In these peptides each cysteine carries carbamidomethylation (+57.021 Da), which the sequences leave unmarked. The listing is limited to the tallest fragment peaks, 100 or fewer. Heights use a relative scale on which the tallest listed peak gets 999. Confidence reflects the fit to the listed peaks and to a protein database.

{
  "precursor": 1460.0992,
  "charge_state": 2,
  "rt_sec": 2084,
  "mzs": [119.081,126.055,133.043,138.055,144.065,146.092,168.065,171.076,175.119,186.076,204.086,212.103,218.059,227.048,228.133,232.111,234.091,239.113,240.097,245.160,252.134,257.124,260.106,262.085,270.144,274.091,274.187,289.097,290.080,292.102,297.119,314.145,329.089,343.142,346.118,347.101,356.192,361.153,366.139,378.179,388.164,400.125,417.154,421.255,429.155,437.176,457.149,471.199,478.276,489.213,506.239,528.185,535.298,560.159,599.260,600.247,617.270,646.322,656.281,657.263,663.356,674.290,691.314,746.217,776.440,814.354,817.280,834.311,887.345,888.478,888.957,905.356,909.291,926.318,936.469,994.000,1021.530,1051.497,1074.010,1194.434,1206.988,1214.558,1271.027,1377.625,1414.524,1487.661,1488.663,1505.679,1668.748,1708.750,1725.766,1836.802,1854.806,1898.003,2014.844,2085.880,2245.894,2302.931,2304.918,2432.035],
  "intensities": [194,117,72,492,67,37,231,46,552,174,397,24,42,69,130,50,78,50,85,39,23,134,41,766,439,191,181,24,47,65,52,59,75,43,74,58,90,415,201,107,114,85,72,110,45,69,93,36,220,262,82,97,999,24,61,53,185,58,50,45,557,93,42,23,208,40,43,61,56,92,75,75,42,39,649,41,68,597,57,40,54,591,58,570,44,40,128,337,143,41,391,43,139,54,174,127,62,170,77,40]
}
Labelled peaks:
* 175.119 = y1
* 274.187 = y2
* 421.255 = y3
* 478.276 = y4
* 535.298 = y5
* 663.356 = y6
* 776.440 = y7
* 936.469 = y8
* 1051.497 = y9
* 1214.558 = y10
* 1377.625 = y11
* 1505.679 = y12
* 1668.748 = y13
* 1725.766 = y14
* 1854.806 = y15
* 2014.844 = y16
* 2085.880 = y17
* 2245.894 = y18
* 2302.931 = y19
* 262.085 = b2
* 361.153 = b3
* 489.213 = b4
* 617.270 = b5
* 674.290 = b6
* 905.356 = b8
* 1194.434 = b10
* 1414.524 = b12
* 1487.661 = y12-H2O
* 1488.663 = y12-NH3
* 1708.750 = y14-NH3
* 1836.802 = y15-H2O
* 1206.988 = y20-H2O++
* 1271.027 = y21-H2O++
* 343.142 = b3-H2O
* 471.199 = b4-H2O
* 599.260 = b5-H2O
* 600.247 = b5-NH3
* 656.281 = b6-H2O
* 657.263 = b6-NH3
* 887.345 = b8-H2O
* 234.091 = a2
* 218.059 = internal GC
* 228.133 = internal VQ
* 232.111 = internal CV-CO
* 257.124 = internal QQ
* 260.106 = internal CV
* 289.097 = internal GCA
* 290.080 = internal CE
* 314.145 = internal QQG
* 329.089 = internal CEG-H2O
* 346.118 = internal QGC
* 347.101 = internal CEG
* 356.192 = internal VQQ
* 388.164 = internal CVQ
* 417.154 = internal QGCA
* 133.043 = immonium C(cam)
Interpretation: TCVQQGCACEGYQYYDCLQGGFVR (0.99)
Mass error: -1.4 ppm
Matched intensity: 70%
Bond coverage: 22 of 23
Protein: Fibulin-2 (FBLN2, P98095)
Protein positions: 57-80
Observed mass: 2918.184 Da

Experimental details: Taxonomy: Homo sapiens. Sample details: material: urine; clinical group: healthy; extract: protein fraction (ultrafiltration retentate, digested); fraction: fraction 3-5; method: LC-MS/MS, Q Exactive. Fragmentation type: HCD.